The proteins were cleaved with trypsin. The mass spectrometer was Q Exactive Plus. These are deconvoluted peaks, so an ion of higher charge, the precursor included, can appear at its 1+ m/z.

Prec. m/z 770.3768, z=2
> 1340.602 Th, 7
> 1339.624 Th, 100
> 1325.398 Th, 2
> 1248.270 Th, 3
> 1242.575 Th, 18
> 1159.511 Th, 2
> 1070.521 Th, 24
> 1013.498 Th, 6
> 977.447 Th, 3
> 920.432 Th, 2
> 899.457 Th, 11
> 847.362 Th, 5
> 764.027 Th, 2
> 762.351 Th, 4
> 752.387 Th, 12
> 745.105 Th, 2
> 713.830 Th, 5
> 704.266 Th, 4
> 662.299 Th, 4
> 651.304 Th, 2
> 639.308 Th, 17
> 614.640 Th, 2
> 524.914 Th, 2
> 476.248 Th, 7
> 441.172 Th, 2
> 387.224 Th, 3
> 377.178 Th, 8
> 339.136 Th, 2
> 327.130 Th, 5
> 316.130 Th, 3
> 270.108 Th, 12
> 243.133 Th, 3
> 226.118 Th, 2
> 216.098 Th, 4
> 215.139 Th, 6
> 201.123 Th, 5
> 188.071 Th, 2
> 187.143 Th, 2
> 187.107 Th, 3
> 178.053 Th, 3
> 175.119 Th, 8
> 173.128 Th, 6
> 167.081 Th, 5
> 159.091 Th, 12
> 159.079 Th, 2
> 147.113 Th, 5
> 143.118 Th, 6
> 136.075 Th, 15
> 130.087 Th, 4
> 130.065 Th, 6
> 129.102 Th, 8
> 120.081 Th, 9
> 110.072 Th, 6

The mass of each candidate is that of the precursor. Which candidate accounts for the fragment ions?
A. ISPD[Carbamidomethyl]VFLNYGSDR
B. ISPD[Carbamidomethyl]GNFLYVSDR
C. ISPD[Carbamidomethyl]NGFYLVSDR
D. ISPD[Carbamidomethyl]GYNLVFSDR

Option B: ISPD[Carbamidomethyl]GNFLYVSDR.

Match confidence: 90%
Fragment matches: y1 at 175.119, y3 at 377.178, y4 at 476.248, y5 at 639.308, y6 at 752.387, y7 at 899.457, y8 at 1013.498, y9 at 1070.521, y10 at 1242.575, y11 at 1339.624, y12^2 at 713.830, b2 at 201.123, a2 at 173.128, int VS at 187.107, int PD[Carbamidomethyl] at 270.108, int PD[Carbamidomethyl]G at 327.130, int PD[Carbamidomethyl]GN at 441.172, immonium F at 120.081, immonium Y at 136.075